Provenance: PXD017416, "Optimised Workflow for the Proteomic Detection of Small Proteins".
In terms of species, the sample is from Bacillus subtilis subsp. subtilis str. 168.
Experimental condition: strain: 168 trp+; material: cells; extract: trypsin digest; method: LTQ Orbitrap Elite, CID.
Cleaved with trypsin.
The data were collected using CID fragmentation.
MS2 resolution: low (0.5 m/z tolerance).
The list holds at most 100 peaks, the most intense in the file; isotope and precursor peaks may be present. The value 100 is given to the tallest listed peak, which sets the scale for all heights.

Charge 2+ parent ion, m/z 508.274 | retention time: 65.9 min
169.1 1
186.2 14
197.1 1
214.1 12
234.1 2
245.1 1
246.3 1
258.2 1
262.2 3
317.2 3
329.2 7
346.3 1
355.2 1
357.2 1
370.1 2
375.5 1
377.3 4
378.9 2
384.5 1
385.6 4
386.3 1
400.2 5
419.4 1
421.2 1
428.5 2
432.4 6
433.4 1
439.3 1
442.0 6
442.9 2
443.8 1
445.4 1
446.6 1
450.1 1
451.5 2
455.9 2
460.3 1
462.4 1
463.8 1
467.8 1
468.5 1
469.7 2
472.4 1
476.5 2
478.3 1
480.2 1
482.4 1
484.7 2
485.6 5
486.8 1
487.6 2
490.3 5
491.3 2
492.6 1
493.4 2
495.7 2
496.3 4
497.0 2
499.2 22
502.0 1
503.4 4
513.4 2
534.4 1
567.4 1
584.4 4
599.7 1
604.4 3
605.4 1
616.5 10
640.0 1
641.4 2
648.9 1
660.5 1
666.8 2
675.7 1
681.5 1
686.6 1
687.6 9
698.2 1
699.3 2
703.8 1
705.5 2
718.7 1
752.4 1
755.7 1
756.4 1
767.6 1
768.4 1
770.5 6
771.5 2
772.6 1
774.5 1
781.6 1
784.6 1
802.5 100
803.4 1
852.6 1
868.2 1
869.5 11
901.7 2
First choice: [+57.0215]-GVDALADAVK (confidence 80%)
Precursor neutral mass: 1014.533 Da
Annotation: 317.2 y3 | 432.4 y4 | 503.4 y5 | 616.5 y6 | 687.6 y7 | 802.5 y8 | 214.1 b2 | 329.2 b3 | 400.2 b4 | 513.4 b5 | 584.4 b6 | 770.5 b8 | 869.5 b9 | 496.3 b5-NH3 | 186.2 a2 | 499.2 parent-H2O^2+ | 433.4 y4 isotope | 771.5 b8 isotope | 803.4 y8 isotope